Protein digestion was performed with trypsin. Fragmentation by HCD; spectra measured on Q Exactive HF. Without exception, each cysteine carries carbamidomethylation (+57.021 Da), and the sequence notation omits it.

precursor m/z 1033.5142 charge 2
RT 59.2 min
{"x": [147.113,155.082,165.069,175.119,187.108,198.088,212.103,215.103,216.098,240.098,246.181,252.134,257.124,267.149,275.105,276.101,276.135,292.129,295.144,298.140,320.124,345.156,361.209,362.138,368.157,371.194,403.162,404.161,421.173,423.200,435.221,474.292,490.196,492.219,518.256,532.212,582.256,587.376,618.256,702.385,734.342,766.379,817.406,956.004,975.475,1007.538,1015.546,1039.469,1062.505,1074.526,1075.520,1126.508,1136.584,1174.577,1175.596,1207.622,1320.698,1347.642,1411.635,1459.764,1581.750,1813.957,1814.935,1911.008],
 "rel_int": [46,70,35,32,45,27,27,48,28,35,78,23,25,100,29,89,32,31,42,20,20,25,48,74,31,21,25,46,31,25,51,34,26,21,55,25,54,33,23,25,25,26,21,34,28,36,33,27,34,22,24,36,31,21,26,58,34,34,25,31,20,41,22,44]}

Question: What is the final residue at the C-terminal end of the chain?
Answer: Lysine, written K.

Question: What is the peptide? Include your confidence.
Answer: DVM(ox)QQQLAEYQELLDVK
Certainty: 99%

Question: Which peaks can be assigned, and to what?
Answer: y1+ 147.113, a2+ 187.108, b2+ 215.103, y2+ 246.181, b3-CH4SO+ 298.140, y3+ 361.209, b3+ 362.138, int(QEL) 371.194, int(EYQ-H2O) 403.162, int(M(ox)QQ) 404.161, int(EYQ) 421.173, y4+ 474.292, b4+ 490.196, y5+ 587.376, b5+ 618.256, y8+ 1007.538, y9+ 1136.584, y10+ 1207.622, y11+ 1320.698

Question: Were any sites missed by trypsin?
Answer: No missed cleavages.

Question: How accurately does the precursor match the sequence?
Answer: Theory gives m/z 1033.5092; the error is then +4.9 ppm.

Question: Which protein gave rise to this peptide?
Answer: Lamin B2 (LMNB2, A0ABI7YKX7), residues 377 to 393.